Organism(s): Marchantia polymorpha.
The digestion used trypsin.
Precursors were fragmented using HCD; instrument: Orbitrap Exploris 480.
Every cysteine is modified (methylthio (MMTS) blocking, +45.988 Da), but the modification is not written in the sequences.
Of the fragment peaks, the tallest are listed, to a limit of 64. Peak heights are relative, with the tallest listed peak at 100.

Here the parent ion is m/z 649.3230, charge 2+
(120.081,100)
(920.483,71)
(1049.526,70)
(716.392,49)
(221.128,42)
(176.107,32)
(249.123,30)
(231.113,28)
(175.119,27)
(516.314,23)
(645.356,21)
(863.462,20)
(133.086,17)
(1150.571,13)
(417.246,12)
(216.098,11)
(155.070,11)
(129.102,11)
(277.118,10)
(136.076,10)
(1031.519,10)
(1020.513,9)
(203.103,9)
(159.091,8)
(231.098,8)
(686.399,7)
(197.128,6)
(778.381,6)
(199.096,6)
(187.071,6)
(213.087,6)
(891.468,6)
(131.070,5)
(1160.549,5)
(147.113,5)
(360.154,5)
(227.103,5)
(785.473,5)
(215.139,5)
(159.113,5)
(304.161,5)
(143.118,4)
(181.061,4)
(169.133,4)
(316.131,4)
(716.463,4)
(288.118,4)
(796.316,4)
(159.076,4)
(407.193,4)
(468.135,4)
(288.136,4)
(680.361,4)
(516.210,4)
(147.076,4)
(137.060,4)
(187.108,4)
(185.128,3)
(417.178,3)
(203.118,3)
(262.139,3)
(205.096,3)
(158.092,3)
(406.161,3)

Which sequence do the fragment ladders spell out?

Precursor m/z = 649.3230, charge = 2+, neutral mass = 1296.631 Da.

y ladder from the C-terminus, baseline water + proton = 19.018:
y1 175.119: +156.101 = R
y2 304.161: +129.042 = E
y3 417.246: +113.085 = L/I
y4 516.314: +99.068 = V
y5 645.356: +129.042 = E
y6 716.392: +71.036 = A
y7 863.462: +147.070 = F
y8 920.483: +57.021 = G
y9 1049.526: +129.043 = E
y10 1150.571: +101.045 = T
Interval from the last y ion to the full peptide (MH+): 147.07 = F

The peptide assignment is FTEGFAEVLER, for which the calculated mass is 1296.635 Da. These steps cannot tell L from I.

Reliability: confident, 99%
Fragment matches: 175.119: y1, 304.161: y2, 417.246: y3, 516.314: y4, 645.356: y5, 716.392: y6, 863.462: y7, 920.483: y8, 1049.526: y9, 1150.571: y10, 249.123: b2, 158.092: y1-NH3, 1031.519: y9-H2O, 231.113: b2-H2O, 360.154: b3-H2O, 417.178: b4-H2O, 221.128: a2, 159.076: internal-EG-CO, 187.071: internal-EG, 203.103: internal-TE-CO, 205.096: internal-GF, 213.087: internal-TE-H2O, 231.098: internal-TE, 288.118: internal-TEG, 120.081: immonium F